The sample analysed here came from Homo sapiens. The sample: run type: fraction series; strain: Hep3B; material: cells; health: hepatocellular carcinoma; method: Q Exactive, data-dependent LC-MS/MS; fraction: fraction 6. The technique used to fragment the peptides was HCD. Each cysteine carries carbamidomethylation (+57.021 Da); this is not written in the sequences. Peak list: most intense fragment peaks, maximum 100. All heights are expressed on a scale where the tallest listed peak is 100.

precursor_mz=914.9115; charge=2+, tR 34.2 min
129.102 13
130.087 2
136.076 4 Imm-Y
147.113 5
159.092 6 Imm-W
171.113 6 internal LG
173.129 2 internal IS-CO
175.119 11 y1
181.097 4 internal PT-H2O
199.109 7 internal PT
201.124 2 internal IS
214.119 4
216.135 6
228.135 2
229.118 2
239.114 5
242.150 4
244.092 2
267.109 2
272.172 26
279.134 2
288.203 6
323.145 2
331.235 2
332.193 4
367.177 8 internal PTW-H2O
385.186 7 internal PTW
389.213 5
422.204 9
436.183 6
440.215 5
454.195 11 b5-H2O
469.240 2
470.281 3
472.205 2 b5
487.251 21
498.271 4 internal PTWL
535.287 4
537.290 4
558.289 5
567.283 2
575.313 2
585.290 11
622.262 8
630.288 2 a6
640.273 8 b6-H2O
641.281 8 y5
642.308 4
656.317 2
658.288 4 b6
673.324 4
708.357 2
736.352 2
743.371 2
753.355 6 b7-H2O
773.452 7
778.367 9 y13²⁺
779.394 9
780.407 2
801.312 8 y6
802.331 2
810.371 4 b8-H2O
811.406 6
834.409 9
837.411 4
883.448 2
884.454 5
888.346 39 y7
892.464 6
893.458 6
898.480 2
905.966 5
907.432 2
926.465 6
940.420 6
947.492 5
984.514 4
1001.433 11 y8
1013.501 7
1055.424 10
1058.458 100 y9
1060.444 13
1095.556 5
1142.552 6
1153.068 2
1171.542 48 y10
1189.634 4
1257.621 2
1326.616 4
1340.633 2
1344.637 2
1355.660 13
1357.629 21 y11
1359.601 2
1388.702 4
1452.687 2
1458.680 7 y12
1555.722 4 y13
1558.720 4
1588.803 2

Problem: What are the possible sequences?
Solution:
- EGSPTWLGISCSSYER (confidence 0.99)
Probably co-isolated: LQAEAQELLGYQVDPR (2+), giving 242.150 (b2), 272.172 (y2), 834.409 (y7), 883.448 (b8), 947.492 (y8), 1588.803 (y14)